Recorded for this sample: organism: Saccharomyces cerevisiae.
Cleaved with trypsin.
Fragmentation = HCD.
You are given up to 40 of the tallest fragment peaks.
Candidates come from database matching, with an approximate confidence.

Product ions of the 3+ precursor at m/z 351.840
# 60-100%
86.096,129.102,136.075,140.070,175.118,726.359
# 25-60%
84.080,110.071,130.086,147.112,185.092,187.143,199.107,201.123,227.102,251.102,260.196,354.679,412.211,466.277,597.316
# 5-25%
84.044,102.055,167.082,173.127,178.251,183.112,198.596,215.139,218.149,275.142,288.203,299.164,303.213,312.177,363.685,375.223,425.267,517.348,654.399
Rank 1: ETPEMYKR
Confidence: 0.99
Modifications: none
Cleavages seen: 6 of 7
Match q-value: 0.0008
Neutral mass: 1052.498 Da
Order not shown by the fragments: E1-T2
Annotated peaks: 175.118 (y1+), 303.213 (y2+), 466.277 (y3+), 597.316 (y4+), 299.164 (y4++), 726.359 (y5+), 363.685 (y5++), 412.211 (y6++), 275.142 (y6+++), 354.679 (y5-H2O++), 102.055 (a1+), 84.044 (imm. E-H2O), 84.080 (imm. K-NH3), 136.075 (imm. Y)